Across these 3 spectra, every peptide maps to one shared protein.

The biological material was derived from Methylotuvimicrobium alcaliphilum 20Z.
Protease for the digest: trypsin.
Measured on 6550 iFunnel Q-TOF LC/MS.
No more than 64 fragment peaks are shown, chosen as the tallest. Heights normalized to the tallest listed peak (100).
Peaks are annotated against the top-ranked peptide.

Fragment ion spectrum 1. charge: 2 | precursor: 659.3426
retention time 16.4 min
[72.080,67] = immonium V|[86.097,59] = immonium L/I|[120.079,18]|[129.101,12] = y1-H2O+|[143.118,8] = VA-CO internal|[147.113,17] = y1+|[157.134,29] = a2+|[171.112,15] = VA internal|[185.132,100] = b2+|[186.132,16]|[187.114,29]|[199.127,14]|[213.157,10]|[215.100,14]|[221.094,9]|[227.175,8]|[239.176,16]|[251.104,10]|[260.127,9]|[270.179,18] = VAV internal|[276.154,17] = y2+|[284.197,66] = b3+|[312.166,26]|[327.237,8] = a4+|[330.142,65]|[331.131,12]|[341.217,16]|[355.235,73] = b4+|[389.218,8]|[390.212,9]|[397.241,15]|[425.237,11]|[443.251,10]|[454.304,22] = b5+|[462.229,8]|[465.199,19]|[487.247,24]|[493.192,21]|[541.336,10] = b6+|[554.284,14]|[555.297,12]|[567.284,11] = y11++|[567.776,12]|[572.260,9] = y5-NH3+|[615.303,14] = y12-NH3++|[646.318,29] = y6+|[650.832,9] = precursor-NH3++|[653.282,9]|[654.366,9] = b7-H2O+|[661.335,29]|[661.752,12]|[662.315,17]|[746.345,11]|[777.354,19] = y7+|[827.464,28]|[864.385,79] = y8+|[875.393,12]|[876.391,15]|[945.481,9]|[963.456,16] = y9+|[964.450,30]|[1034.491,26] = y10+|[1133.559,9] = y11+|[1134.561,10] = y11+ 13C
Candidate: AIVAVSMGQANEK 0.99

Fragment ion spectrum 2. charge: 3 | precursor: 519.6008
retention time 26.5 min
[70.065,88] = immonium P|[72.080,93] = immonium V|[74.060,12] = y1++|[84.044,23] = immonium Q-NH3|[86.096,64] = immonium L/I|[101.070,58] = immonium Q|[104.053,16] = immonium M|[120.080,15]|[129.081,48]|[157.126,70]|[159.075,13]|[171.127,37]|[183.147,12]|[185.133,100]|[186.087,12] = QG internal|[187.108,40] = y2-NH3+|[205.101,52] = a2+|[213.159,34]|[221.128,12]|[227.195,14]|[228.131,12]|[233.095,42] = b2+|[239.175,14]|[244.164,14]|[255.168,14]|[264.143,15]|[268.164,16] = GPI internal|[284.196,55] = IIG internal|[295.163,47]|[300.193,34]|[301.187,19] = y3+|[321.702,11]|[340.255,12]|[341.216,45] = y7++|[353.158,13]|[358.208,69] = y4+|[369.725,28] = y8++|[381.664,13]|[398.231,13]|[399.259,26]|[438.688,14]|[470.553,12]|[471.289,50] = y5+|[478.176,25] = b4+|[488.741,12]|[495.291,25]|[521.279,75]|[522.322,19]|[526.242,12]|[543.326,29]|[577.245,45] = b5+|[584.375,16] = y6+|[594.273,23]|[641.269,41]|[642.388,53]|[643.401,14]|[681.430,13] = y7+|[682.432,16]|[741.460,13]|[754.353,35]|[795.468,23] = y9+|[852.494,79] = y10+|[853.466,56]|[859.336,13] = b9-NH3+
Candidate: TMMNVQGGGPIIGPGK 0.99

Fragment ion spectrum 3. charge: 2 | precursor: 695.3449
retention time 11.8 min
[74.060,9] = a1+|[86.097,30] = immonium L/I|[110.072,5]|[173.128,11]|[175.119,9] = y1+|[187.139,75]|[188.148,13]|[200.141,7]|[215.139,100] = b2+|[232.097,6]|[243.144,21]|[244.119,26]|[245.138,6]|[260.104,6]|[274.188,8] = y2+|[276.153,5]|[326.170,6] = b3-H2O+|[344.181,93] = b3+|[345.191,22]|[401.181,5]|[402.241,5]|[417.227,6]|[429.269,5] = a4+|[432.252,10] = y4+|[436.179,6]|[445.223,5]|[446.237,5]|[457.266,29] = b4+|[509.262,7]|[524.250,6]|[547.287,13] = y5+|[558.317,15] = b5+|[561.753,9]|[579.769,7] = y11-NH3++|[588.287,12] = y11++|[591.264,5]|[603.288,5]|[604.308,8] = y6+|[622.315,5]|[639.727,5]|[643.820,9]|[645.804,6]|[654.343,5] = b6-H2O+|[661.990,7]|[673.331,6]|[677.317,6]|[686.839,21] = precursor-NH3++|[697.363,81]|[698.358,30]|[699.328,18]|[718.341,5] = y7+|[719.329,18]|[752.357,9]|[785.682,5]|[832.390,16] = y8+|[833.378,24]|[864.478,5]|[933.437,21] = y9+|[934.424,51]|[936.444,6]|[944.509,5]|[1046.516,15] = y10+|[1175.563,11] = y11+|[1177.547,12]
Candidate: TLEITNNGDSAVR 0.99

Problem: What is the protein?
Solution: Particulate methane monooxygenase, B subunit (pmoB, G4SZ64).

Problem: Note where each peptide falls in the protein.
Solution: TMMNVQGGGPIIGPGK (140-155), AIVAVSMGQANEK (245-257), TLEITNNGDSAVR (301-313).

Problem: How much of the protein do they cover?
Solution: Residue count: 42 covered of 414 total (10%).